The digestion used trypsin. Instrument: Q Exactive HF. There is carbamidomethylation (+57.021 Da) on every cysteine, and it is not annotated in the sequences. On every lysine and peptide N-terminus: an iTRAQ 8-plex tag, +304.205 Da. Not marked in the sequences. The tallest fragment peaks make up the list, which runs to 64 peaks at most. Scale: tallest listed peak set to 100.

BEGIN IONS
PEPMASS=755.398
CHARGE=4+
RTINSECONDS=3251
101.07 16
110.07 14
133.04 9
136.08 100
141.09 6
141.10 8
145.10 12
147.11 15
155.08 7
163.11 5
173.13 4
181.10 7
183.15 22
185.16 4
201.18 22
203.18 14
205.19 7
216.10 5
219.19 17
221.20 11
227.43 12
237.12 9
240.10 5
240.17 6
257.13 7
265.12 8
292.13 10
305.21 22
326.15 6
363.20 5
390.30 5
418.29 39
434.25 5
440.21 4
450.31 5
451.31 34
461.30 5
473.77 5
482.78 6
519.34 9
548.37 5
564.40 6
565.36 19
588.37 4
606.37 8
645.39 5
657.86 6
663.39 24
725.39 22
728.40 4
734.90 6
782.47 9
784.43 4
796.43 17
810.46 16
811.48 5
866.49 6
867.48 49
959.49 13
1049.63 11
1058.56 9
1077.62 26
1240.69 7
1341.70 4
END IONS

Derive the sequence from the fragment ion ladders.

The precursor at m/z 755.398, charge 4+, has a neutral mass of 3017.563 Da.

Reading the y ions from the C-terminus, with water plus a proton (19.018) as the start:
y1 451.31: +432.29 = K(+304.21)
y2 565.36: +114.05 = N
y3 725.39: +160.03 = C(+57.02)
y4 796.43: +71.04 = A
y5 959.49: +163.06 = Y
y6 1058.56: +99.07 = V
Delta (MH+ - last y): 1960.01 = a gap that this step does not resolve

Series: b; read from: N-terminus; start: a proton (1.007):
b1 418.29: +417.28 = L/I with the terminal +304.21
b2 519.34: +101.05 = T
b3 606.37: +87.03 = S
b4 663.39: +57.02 = G
b5 810.46: +147.07 = F
b6 867.48: +57.02 = G
b8 1077.62: +210.14 = tentatively L/I + P, order unknown
b9 1240.69: +163.07 = Y

From b 1240.69, y 1058.56 and the neutral mass: 720.33 = a gap that this step does not resolve

So far the sequence reads LTSGFG<210.14>Y<720.33>VYACNK, with masses in place of the unread parts. L is written for L/I.

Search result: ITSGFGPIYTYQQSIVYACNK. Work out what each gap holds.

The gap of 210.14 is PI, calculated 210.137.
The gap of 720.33 is TYQQSI, calculated 720.344.
Peptide mass: 3017.578 Da (calculated).

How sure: 99%
Fragment matches: 101.07 [immonium Q], 133.04 [immonium C(cam)], 136.08 [immonium Y], 155.08 [internal GP], 216.10 [internal QS], 237.12 [internal YT-CO], 265.12 [internal YT], 292.13 [internal YQ], 305.21 [intact tag], 363.20 [y_3++], 390.30 [a_1], 418.29 [b_1], 451.31 [y_1], 519.34 [b_2], 565.36 [y_2], 588.37 [b_3-H2O], 606.37 [b_3], 645.39 [b_4-H2O], 663.39 [b_4], 725.39 [y_3], 782.47 [a_5], 796.43 [y_4], 810.46 [b_5], 867.48 [b_6], 959.49 [y_5], 1049.63 [a_8], 1058.56 [y_6], 1077.62 [b_8], 1240.69 [b_9]